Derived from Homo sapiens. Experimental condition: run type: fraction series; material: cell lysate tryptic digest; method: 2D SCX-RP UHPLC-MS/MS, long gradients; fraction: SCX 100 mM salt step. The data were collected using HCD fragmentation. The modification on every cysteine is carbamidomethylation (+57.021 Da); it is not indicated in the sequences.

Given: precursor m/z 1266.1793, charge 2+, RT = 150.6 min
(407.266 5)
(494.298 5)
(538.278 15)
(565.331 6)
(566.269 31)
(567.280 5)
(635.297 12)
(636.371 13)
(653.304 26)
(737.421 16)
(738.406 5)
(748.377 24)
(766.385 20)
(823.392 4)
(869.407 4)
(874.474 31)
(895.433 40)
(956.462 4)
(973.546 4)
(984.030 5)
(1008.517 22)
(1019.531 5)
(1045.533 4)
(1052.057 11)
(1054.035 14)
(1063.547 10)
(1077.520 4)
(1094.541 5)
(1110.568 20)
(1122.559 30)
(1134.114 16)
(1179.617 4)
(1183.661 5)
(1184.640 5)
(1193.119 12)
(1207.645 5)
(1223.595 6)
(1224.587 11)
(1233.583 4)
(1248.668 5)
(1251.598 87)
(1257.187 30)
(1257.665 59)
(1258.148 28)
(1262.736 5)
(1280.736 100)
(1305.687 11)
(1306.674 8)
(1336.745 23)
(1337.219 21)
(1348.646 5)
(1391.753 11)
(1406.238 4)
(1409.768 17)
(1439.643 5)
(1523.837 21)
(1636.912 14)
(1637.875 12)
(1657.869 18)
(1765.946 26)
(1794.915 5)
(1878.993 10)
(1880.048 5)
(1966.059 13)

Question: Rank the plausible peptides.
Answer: [Gln->pyro-Glu]-QLGFHSIELNEPPLVHTAASLFK
Conf.: confident

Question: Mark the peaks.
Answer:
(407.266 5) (y3)
(494.298 5) (y4)
(538.278 15) (a5)
(565.331 6) (y5)
(566.269 31) (b5)
(567.280 5) (?)
(635.297 12) (b6-H2O)
(636.371 13) (y6)
(653.304 26) (b6)
(737.421 16) (y7)
(738.406 5) (?)
(748.377 24) (b7-H2O)
(766.385 20) (b7)
(823.392 4) (?)
(869.407 4) (?)
(874.474 31) (y8)
(895.433 40) (b8)
(956.462 4) (?)
(973.546 4) (y9)
(984.030 5) (?)
(1008.517 22) (b9)
(1019.531 5) (b19++)
(1045.533 4) (?)
(1052.057 11) (y19++)
(1054.035 14) (b20-H2O++)
(1063.547 10) (?)
(1077.520 4) (?)
(1094.541 5) (?)
(1110.568 20) (b21-H2O++)
(1122.559 30) (b10)
(1134.114 16) (?)
(1179.617 4) (?)
(1183.661 5) (?)
(1184.640 5) (?)
(1193.119 12) (b22++)
(1207.645 5) (?)
(1223.595 6) (?)
(1224.587 11) (?)
(1233.583 4) (b11-H2O)
(1248.668 5) (?)
(1251.598 87) (b11)
(1257.187 30) (?)
(1257.665 59) (precursor-NH3++)
(1258.148 28) (?)
(1262.736 5) (y12-H2O)
(1280.736 100) (y12)
(1305.687 11) (?)
(1306.674 8) (?)
(1336.745 23) (?)
(1337.219 21) (?)
(1348.646 5) (b12)
(1391.753 11) (y13-H2O)
(1406.238 4) (?)
(1409.768 17) (y13)
(1439.643 5) (?)
(1523.837 21) (y14)
(1636.912 14) (y15)
(1637.875 12) (?)
(1657.869 18) (b15)
(1765.946 26) (y16)
(1794.915 5) (b16)
(1878.993 10) (?)
(1880.048 5) (?)
(1966.059 13) (y18)

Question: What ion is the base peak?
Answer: The annotation at m/z 1280.736 is y12, which stands for the last 12 residues (PPLVHTAASLFK), charge 1+.